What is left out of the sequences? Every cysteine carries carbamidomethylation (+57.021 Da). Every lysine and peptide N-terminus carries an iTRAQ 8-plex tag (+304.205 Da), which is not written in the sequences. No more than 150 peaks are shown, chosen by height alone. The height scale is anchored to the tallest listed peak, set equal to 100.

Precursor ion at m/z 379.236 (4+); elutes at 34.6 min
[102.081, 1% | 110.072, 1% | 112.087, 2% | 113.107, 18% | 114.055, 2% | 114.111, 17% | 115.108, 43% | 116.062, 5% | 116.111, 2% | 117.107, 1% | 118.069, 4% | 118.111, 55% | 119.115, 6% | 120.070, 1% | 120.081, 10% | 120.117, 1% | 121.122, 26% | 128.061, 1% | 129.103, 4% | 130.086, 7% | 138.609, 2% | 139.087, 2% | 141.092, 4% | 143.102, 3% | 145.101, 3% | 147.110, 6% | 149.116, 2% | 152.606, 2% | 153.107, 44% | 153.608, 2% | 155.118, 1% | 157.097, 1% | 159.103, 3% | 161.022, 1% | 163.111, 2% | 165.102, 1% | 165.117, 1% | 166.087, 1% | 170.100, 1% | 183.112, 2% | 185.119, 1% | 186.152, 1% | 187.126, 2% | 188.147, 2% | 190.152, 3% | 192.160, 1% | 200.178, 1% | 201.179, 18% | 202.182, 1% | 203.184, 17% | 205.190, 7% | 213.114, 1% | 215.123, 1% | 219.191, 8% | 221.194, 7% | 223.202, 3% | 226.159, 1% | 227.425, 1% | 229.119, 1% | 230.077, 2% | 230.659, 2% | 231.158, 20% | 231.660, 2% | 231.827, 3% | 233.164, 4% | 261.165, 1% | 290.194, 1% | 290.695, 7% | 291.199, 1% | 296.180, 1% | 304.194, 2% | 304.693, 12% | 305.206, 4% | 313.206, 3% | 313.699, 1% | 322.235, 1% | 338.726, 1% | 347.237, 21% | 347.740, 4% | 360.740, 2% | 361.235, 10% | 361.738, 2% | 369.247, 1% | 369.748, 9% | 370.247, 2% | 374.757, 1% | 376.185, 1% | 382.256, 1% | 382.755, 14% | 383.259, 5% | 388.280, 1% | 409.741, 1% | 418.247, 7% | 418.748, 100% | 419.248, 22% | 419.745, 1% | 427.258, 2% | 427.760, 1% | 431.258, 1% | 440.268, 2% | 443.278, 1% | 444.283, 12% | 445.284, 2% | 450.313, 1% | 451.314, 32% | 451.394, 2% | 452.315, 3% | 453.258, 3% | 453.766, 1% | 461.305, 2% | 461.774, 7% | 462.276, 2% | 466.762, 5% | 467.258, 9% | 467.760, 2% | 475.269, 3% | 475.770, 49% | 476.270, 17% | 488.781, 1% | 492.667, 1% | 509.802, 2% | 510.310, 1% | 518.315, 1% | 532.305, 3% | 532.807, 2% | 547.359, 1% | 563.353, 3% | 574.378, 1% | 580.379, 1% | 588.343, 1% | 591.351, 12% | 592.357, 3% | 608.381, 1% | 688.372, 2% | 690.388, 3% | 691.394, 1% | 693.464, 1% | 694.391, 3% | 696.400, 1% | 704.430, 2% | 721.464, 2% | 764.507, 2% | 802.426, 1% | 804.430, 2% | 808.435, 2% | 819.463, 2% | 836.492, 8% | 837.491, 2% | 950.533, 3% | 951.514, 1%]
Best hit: RFIDNLK
Assignment confidence: 0.98
PTMs: only the fixed ones
Elemental formula: C55[13C]14H116N18[15N]2O17
Theoretical neutral mass: 1512.9238 Da
Intensity explained: 58%
Bond coverage: 6 of 6
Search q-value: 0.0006
Stretches of unproven order: none
Fragment assignments:
451.31	y1
226.16	y1++
461.31	b1
231.16	b1++
608.38	b2
304.69	b2++
721.46	b3
361.24	b3++
836.49	b4
418.75	b4++
950.53	b5
475.77	b5++
532.31	b6++
518.32	y6-H2O++
591.35	b2-NH3
296.18	b2-NH3++
704.43	b3-NH3
819.46	b4-NH3
409.74	b4-H2O++
466.76	b5-H2O++
467.26	b5-NH3++
580.38	a2
693.46	a3
229.12	int. ID
230.08	int. DN
376.19	int. FID
112.09	imm(R-NH3)
113.11	reporter
114.11	reporter
115.11	reporter
116.11	reporter
117.11	reporter
118.11	reporter
119.12	reporter
120.12	reporter
121.12	reporter
231.66	b1++ 13C
361.74	b3++ 13C
419.25	b4++ 13C
452.32	y1 13C
467.76	b5-NH3++ 13C
476.27	b5++ 13C
532.81	b6++ 13C
592.36	b2-NH3 13C
837.49	b4 13C

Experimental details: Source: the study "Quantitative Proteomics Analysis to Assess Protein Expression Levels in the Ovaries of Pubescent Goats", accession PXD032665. Sample origin: Capra hircus. Sample details: strain: Anhui white goat; material: ovary; itraq mix: prepubertal and pubertal ovaries. The protease here was trypsin. The data come from Q Exactive HF.